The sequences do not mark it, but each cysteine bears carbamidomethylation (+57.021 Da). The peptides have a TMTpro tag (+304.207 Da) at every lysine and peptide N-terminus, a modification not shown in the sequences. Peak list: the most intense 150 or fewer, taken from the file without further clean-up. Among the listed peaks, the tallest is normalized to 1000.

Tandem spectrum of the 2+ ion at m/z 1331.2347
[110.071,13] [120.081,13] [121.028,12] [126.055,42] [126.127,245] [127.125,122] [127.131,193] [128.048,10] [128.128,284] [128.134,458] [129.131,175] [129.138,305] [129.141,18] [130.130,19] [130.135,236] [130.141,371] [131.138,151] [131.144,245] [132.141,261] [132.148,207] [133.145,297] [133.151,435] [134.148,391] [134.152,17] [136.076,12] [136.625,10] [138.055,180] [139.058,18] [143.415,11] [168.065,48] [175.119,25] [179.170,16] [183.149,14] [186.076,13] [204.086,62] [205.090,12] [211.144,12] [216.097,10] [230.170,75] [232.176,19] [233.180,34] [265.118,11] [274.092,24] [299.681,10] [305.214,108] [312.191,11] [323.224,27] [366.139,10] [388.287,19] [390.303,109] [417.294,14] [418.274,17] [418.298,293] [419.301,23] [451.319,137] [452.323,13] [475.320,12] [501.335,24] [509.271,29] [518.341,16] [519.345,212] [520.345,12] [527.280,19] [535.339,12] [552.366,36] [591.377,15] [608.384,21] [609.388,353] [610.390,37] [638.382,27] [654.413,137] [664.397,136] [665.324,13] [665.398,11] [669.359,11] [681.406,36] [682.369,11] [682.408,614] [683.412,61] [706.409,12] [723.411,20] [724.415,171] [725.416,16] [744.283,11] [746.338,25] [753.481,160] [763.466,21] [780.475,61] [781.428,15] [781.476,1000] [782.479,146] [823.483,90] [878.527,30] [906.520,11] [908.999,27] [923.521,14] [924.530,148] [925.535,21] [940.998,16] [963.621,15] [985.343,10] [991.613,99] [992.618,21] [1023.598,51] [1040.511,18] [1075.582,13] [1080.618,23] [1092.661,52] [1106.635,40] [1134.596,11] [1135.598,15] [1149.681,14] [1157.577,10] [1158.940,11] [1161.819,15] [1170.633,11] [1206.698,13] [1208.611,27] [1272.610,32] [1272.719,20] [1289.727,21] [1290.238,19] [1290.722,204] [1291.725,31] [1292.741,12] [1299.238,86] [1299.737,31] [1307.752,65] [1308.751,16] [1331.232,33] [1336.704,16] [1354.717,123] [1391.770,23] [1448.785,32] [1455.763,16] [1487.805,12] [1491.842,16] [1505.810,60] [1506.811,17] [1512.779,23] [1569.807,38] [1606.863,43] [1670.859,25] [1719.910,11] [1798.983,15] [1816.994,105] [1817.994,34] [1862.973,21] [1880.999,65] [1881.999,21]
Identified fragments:
126.13 reporter ion
127.13 reporter ion
127.13 reporter ion
128.13 reporter ion
128.13 reporter ion
129.13 reporter ion
129.14 reporter ion
129.14 reporter ion
130.13 reporter ion
130.14 reporter ion
130.14 reporter ion
131.14 reporter ion
131.14 reporter ion
132.14 reporter ion
132.15 reporter ion
133.15 reporter ion
133.15 reporter ion
134.15 reporter ion
134.15 reporter ion
136.08 imm(Y)
183.15 int(PI-CO)
211.14 int(PI)
216.10 int(TGG)
265.12 int(TY)
305.21 whole tag
312.19 int(PIT)
390.30 a1
418.30 b1
419.30 b1 isotope
451.32 y1
452.32 y1 isotope
501.34 b2-H2O
519.35 b2
520.35 b2 isotope
527.28 int(PITGGT)
535.34 y2-NH3
552.37 y2
591.38 y3-H2O
609.39 y3
610.39 y3 isotope
654.41 a3
664.40 b3-H2O
665.40 b3-H2O isotope
682.41 b3
683.41 b3 isotope
706.41 y4-H2O
724.42 y4
725.42 y4 isotope
753.48 a4
763.47 b4-H2O
781.48 b4
782.48 b4 isotope
823.48 y5
878.53 b5
906.52 y6-H2O
909.00 y16-CH4SO++
924.53 y6
925.54 y6 isotope
941.00 y16++
963.62 a6
991.61 b6
992.62 b6 isotope
1023.60 y7
1092.66 b7
1106.64 y8-CH4SO
1149.68 b8
1170.63 y8
1206.70 b9
1290.72 y10-CH4SO
1291.73 y10-CH4SO isotope
1299.24 prec-CH4SO++
1299.74 prec-CH4SO++ isotope
1307.75 b10
1308.75 b10 isotope
1331.23 prec++
1336.70 y10-H2O
1354.72 y10
1391.77 y11-CH4SO
1448.79 y12-CH4SO
1455.76 y11
1491.84 b12
1505.81 y13-CH4SO
1506.81 y13-CH4SO isotope
1512.78 y12
1569.81 y13
1606.86 y14-CH4SO
1670.86 y14
1816.99 y16-CH4SO
1817.99 y16-CH4SO isotope
1862.97 y16-H2O
1881.00 y16
1882.00 y16 isotope
Rank 1: ITYVPITGGTPSM(+15.99)VTVDGTK (99%)
Calculated monoisotopic mass: 2660.4592 Da; Error: -1.6 ppm; Share of listed intensity explained: 88%; Taxon: Homo sapiens; Residues whose order the peaks leave open: P11-S12

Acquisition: Sampled organism(s): Homo sapiens. Peptides were generated by digestion with trypsin. Fragmentation was carried out by HCD, with Orbitrap Exploris 480 as the instrument.